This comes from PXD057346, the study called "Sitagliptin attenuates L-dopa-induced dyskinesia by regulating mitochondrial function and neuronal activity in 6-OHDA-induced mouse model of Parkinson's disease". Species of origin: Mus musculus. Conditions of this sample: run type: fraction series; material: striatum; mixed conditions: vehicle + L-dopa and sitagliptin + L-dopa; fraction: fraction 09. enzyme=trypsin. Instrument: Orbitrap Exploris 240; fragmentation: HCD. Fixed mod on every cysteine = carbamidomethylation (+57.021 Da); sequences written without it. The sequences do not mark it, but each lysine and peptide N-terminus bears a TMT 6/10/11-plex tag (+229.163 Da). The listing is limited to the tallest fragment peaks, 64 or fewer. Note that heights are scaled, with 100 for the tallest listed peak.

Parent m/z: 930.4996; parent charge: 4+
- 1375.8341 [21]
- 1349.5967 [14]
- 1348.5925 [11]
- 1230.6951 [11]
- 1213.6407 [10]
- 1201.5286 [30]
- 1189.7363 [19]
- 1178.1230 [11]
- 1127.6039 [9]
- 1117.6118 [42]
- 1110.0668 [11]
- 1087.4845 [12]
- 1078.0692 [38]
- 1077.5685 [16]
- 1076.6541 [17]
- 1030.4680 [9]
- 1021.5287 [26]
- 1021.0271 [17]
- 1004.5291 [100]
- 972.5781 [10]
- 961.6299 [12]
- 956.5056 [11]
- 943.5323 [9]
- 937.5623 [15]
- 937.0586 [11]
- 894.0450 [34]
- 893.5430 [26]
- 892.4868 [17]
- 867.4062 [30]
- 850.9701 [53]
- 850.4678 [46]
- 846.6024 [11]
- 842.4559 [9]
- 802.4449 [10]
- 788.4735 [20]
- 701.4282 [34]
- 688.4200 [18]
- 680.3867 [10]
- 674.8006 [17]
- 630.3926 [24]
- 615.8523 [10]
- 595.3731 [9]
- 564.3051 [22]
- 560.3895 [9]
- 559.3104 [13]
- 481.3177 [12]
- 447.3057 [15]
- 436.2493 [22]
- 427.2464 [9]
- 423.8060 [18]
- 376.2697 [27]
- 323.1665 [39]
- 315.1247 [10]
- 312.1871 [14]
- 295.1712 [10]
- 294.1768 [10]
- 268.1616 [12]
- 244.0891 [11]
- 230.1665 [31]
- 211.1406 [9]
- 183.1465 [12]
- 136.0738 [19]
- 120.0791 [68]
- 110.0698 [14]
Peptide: LSTVASTDILATVLEEM(ox)PPFPERESSILAK
Certainty: fairly confident, 90%
Competing matches: none found
Chemical formula: C160[13C]8H278N36[15N]2O53S
Precursor mass error: -12.4 ppm
Protein match: AP-2 complex subunit alpha-2 (Ap2a2, P17427)
Organism: Mus musculus
Neutral mass: 3717.969 Da
Assignments: 120.0791: Imm-F | 230.1665: tag ion | 376.2697: y1 | 447.3057: y2 | 560.3895: y3 | 630.3926: b4 | 701.4282: b5 | 850.4678: y13 2+ | 850.9701: y13 2+ isotope | 1004.5291: b8 | 1117.6118: b9 | 1230.6951: b10